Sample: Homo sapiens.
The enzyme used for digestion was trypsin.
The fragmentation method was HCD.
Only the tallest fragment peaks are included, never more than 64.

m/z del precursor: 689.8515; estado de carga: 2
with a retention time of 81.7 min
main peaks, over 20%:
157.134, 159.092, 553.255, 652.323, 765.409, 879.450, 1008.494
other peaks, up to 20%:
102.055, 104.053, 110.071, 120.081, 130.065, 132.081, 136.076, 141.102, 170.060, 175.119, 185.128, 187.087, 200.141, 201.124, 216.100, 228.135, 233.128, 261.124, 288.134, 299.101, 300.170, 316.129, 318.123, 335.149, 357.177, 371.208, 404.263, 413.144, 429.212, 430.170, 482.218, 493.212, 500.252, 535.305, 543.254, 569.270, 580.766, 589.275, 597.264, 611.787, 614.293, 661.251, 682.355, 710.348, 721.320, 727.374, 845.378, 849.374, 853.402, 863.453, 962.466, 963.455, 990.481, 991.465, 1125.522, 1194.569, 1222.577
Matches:
  ALWENIVAFC[Carbamidomethyl]R, high, 99%
Modified residues: carbamidomethylation on C10 | Elemental formula: C63H95N17O16S | Explained intensity: 76% | Bonds covered: 9 of 10
Matched peaks: y1 175.119; y2 335.149; y3 482.218; y4 553.255; y5 652.323; y6 765.409; y7 879.450; y8 1008.494; y9 1194.569; b2 185.128; b3 371.208; b4 500.252; b5 614.293; b6 727.374; y2-NH3 318.123; y8-H2O 990.481; y8-NH3 991.465; y9-NH3 2+ 589.275; b5-NH3 597.264; b6-NH3 710.348; a2 157.134; internal NI-CO 200.141; internal NI 228.135; internal WE-CO 288.134; internal LW 300.170; internal WE 316.129; internal ENI 357.177; internal LWE 429.212; internal WEN 430.170; internal LWEN 543.254; Imm-E 102.055; Imm-F 120.081; Imm-W 159.092